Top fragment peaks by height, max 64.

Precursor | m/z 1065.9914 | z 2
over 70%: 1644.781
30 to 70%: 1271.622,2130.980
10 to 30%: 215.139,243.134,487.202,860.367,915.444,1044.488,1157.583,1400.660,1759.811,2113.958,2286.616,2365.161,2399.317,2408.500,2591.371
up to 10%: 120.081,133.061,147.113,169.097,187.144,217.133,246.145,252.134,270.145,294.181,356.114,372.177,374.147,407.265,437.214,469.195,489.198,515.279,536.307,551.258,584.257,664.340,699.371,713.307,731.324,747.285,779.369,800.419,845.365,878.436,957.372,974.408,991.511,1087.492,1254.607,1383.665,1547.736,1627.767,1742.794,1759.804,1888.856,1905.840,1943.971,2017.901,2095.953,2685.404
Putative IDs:
* IEEDPFENLEDTYELFK	99%
Modified residues: none
Formula: C97H139N19O35
Theoretical neutral mass: 2129.9681 Da
Error: +0.1 ppm
Matched intensity: 66%
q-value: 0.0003
Ions assigned: y1+ (147.113) | y2+ (294.181) | y3+ (407.265) | y4+ (536.307) | y5+ (699.371) | y6+ (800.419) | y7+ (915.444) | y8+ (1044.488) | y9+ (1157.583) | y10+ (1271.622) | y11+ (1400.660) | y12+ (1547.736) | y13+ (1644.781) | y14+ (1759.804) | y15+ (1888.856) | y16+ (2017.901) | b2+ (243.134) | b3+ (372.177) | b4+ (487.202) | b5+ (584.257) | b6+ (731.324) | b7+ (860.367) | b8+ (974.408) | b9+ (1087.492) | y13-NH3+ (1627.767) | y14-NH3+ (1742.794) | b4-H2O+ (469.195) | b6-H2O+ (713.307) | a2+ (215.139) | p+ (2130.980) | int(EDPF) (489.198) | F immonium (120.081)

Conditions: The protease used was trypsin.